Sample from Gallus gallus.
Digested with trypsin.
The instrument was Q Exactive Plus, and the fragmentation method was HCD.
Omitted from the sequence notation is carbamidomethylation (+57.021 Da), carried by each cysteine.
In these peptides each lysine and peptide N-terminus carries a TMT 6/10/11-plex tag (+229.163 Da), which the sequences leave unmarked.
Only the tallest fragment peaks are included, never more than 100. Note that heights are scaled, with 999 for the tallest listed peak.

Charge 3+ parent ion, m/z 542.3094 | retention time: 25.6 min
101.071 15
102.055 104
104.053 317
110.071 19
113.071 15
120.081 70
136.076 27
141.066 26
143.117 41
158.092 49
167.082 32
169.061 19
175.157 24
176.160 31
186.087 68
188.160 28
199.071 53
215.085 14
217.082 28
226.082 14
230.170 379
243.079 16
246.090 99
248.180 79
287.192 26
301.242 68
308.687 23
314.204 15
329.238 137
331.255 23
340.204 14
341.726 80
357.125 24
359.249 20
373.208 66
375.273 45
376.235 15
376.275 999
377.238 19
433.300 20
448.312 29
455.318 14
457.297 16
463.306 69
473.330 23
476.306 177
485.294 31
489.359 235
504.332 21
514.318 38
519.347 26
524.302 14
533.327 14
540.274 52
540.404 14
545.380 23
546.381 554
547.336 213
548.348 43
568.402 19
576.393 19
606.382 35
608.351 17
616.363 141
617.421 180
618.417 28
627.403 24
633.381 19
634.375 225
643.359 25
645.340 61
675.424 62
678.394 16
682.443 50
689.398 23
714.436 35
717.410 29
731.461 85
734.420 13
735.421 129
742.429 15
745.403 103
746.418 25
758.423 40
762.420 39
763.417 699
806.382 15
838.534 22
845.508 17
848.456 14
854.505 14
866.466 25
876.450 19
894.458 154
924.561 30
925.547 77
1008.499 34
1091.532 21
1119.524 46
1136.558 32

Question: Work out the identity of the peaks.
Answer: y1 +K (376.28), y2 +I (489.36), y3 +G (546.38), y4 +A (617.42), y5 +N (731.46), b1 +V (329.24), b2 +F (476.31), b4 +AS (634.38), b5 +E (763.42), b6 +M (894.46), b7 +N (1008.50), b9 +AG (1136.56), y1-NH3 (359.25), y5-NH3 (714.44), b4-H2O (616.36), b5-H2O (745.40), b6-H2O (876.45), b9-NH3 (1119.52), a1 (301.24), a2 (448.31), a3 (519.35), a4 (606.38), a5 (735.42), a6 (866.47), internal-NA-CO (158.09), internal-NA (186.09), internal-SE-H2O (199.07), internal-SE (217.08), internal-MN (246.09), imm(E) (102.06), imm(M) (104.05), imm(F) (120.08), cleaved tag (230.17)

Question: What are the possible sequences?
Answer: VFASEMNAGIK
Estimated confidence: almost certain, 99%
Other candidates: -

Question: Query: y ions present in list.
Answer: y1, y2, y3, y4 and y5.

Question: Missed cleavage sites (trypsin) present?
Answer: Zero missed sites.